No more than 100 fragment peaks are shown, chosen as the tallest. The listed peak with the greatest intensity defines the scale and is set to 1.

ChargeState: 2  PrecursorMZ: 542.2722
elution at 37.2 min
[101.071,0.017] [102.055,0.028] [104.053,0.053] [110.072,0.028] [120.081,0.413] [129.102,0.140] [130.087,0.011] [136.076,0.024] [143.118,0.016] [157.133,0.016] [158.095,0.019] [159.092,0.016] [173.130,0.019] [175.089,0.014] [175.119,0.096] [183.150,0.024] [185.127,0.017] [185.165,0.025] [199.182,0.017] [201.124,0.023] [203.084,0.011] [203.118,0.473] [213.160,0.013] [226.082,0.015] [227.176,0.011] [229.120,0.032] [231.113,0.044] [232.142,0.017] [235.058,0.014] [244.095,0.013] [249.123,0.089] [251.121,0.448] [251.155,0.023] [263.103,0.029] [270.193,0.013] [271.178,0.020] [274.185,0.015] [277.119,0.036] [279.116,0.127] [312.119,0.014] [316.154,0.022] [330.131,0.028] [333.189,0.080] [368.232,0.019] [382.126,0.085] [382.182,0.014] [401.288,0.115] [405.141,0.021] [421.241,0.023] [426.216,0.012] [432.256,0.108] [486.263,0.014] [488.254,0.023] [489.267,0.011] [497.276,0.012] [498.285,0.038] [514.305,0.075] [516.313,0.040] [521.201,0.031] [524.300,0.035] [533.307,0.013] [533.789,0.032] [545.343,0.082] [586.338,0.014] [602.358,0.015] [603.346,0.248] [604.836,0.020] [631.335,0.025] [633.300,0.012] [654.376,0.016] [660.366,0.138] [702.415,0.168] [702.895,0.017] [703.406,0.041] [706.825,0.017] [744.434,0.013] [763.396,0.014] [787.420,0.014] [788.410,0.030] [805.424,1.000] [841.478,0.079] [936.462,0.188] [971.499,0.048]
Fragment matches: Imm-M (104.053), Imm-F (120.081), CV-CO internal (175.089), y1 (175.119), IL-CO internal (199.182), DI-CO internal (201.124), CV internal (203.084), IL internal (227.176), DI internal (229.120), MC internal (235.058), a2 (251.121), y2-H2O (270.193), y2-NH3 (271.178), b2 (279.116), b3 (382.126), y3 (401.288), CVSD internal (405.141), y4 (516.313), y5 (603.346), y6 (702.415), y7-H2O (787.420), y7 (805.424), y8 (936.462)
Candidates:
1. FMCVSDILR (confident)
Chemical formula: C47H78N12O13S2 | Monoisotopic mass: 1082.5253 Da | Error: +4.2 ppm | Explained intensity: 57% | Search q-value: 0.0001 | Species: Akkermansia muciniphila | Measured neutral mass: 1082.530 Da | Residues the ladder does not order: none

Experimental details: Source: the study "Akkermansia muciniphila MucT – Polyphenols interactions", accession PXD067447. This one is from Akkermansia muciniphila ATCC BAA-835. The proteins were cleaved with trypsin. MS2 spectra: HCD, acquired on Orbitrap Exploris 480.